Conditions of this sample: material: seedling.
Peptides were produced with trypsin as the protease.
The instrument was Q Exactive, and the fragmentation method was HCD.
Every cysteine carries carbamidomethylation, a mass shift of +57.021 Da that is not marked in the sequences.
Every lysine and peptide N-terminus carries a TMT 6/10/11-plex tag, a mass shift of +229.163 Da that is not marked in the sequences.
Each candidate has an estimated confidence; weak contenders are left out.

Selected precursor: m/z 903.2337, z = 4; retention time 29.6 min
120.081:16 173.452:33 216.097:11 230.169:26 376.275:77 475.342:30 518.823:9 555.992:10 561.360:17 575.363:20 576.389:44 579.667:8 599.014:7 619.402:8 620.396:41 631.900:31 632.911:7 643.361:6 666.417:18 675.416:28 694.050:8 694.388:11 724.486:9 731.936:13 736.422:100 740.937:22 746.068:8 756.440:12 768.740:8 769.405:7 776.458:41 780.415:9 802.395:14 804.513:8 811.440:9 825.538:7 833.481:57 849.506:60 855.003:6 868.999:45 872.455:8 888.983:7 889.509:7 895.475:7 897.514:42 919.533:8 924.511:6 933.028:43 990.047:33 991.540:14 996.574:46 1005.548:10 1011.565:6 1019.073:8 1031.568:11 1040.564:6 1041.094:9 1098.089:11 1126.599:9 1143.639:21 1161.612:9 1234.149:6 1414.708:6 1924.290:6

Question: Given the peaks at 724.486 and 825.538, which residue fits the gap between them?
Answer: gap=101.052; residue=threonine (T); residue mass=101.048

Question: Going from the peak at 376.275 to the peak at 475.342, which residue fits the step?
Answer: The difference is 99.067, which corresponds to valine (V), residue mass 99.068.

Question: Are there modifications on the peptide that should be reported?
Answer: Yes. Modification list: deamidation on N18.

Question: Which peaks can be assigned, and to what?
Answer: y1 376.275 | y2 475.342 | y3 576.389 | y4 736.422 | y5 849.506 | y6 996.574 | y7 1143.639 | b2 724.486 | b3 825.538 | b6++ 518.823 | b7++ 575.363 | b8++ 631.900 | b9++ 675.416 | b10++ 740.937 | b11++ 776.458 | b12++ 833.481 | b12+++ 555.992 | b13++ 868.999 | b13+++ 579.667 | b14++ 897.514 | b15++ 933.028 | b16++ 990.047 | b17++ 1040.564 | b17+++ 694.050 | b18++ 1098.089 | b19++ 1126.599 | b20+++ 780.415 | b21++ 1234.149 | b9-H2O++ 666.417 | b10-H2O++ 731.936 | b14-NH3++ 888.983 | b15-NH3++ 924.511 | b17-H2O++ 1031.568 | b20-NH3++ 1161.612 | internal-NT 216.097 | imm(F) 120.081 | whole tag 230.169 | b17+++ isotope 694.388

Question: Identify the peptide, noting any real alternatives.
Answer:
* KHTGPGILSMANAGANTN(deam)GSQFFICTVK (98%)

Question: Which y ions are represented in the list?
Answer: y1, y2, y3, y4, y5, y6 and y7.